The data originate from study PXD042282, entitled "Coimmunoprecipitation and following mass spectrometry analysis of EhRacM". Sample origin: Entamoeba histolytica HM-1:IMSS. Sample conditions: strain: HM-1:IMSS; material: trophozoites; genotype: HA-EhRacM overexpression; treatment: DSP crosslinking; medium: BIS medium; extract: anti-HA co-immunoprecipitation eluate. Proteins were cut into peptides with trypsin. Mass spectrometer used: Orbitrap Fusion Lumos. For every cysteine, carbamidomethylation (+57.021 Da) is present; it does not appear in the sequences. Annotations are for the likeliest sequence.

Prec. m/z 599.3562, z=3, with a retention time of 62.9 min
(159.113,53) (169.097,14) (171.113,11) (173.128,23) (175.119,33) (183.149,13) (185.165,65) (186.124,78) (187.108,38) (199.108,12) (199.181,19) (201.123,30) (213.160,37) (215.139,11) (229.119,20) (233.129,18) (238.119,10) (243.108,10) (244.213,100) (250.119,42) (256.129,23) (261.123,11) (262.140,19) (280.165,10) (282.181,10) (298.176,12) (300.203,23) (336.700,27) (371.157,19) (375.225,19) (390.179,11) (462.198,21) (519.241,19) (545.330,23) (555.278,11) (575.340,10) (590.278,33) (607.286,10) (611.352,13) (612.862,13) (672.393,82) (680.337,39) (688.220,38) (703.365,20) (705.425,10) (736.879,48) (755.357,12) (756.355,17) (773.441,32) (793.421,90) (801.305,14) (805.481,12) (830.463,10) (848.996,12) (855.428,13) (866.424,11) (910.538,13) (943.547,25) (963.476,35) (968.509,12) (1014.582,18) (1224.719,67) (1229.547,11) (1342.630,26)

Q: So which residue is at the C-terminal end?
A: Lysine (K)

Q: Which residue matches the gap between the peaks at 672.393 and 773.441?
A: Observed 101.048, residue mass 101.048, matched to threonine (T).

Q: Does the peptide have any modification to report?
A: None.

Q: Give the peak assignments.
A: 672.39 = y6; 1224.72 = y12; 159.11 = a2; 187.11 = b2; 773.44 = y7; 336.70 = y6(2+); 943.55 = y9; 256.13 = b3-H2O; 375.23 = y3; 262.14 = y2; 1014.58 = y10; 169.10 = b2-H2O; 612.86 = y12(2+); 910.54 = b10; 298.18 = internal PTV; 805.48 = y16(2+); 849.00 = y17(2+); 280.17 = internal PTV-H2O; 575.34 = y5; 705.43 = y14(2+); 282.18 = internal PLA

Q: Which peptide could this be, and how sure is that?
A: VSSIGKPLAGLTPTVIDK, probability 99%
Likely co-fragmented peptide: NYPGSEIAPYIAGGEEK, charge 3, m/z 598.96; its peaks: 519.24 = y5; 590.28 = y6; 703.37 = y7; 866.42 = y8; 963.48 = y9